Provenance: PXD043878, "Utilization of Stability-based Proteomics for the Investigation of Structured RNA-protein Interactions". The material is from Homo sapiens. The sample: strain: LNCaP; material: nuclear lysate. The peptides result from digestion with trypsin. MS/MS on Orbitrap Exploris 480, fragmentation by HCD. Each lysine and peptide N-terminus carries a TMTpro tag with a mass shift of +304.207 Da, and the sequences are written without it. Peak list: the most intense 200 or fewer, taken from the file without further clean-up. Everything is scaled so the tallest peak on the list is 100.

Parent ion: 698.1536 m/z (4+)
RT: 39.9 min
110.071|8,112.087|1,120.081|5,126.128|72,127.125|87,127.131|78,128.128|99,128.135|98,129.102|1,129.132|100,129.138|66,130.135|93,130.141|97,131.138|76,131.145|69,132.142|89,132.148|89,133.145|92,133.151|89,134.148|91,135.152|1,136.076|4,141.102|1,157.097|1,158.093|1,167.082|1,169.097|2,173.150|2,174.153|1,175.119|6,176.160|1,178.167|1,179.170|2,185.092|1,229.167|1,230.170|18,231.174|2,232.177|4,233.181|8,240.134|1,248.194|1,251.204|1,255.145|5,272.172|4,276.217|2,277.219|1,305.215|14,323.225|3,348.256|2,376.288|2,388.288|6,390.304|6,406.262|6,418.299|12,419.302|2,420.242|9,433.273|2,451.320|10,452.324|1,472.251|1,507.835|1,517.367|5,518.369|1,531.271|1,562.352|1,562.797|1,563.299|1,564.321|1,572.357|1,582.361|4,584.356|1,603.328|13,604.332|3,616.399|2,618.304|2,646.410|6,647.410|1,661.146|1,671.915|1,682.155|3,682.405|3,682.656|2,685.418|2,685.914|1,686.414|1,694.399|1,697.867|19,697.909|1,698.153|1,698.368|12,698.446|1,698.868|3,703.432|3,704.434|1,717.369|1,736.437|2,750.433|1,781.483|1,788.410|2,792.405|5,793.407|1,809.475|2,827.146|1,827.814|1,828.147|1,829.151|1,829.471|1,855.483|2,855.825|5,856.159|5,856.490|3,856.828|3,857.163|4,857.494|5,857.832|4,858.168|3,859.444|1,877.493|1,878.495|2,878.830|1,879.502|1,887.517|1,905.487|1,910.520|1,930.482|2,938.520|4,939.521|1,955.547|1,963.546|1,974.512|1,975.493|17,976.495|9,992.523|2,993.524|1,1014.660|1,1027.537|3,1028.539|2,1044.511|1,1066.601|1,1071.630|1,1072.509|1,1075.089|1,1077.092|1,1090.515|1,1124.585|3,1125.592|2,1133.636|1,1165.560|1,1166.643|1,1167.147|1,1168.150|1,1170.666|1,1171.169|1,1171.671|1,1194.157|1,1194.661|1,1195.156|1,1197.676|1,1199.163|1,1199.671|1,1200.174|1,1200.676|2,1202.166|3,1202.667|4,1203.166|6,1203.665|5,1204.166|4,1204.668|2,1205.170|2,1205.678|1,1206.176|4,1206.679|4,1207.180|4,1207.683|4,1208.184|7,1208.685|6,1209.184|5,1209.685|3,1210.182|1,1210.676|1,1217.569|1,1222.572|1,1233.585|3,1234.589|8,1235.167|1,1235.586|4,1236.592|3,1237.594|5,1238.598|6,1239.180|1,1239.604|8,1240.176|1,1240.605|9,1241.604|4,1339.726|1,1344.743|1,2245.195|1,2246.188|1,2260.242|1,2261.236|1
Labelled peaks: 451.320 is y1, 582.361 is y2, 1014.660 is y3, 507.835 is y3++, 572.357 is y4++, 418.299 is b1, 517.367 is b2, 646.410 is b3, 809.475 is b4, 938.520 is b5, 750.433 is b7++, 390.304 is a1, 781.483 is a4, 910.520 is a5, 682.155 is precursor-CH4SO++++, 698.153 is precursor++++, 136.076 is imm. Y, 305.215 is cleaved tag, 126.128 is tag reporter, 127.125 is tag reporter, 127.131 is tag reporter, 128.128 is tag reporter, 128.135 is tag reporter, 129.132 is tag reporter, 129.138 is tag reporter, 130.135 is tag reporter, 130.141 is tag reporter, 131.138 is tag reporter, 131.145 is tag reporter, 132.142 is tag reporter, 132.148 is tag reporter, 133.145 is tag reporter, 133.151 is tag reporter, 134.148 is tag reporter, 135.152 is tag reporter, 419.302 is b1 isotope, 452.324 is y1 isotope, 518.369 is b2 isotope, 647.410 is b3 isotope, 682.405 is precursor-CH4SO++++ isotope, 682.656 is precursor-CH4SO++++ 2nd isotope, 939.521 is b5 isotope
Call: IVEYEKEM[+15.9949]EKMK (secure)
Molecular formula: C100[13C]28H213N19[15N]8O35S2 | Calculated monoisotopic mass: 2788.5861 Da | Matched intensity: 77% | Backbone bonds with an ion: 10 of 11 | From protein: ATP synthase peripheral stalk subunit d, mitochondrial (ATP5PD, O75947) | Measured neutral mass: 2788.585 Da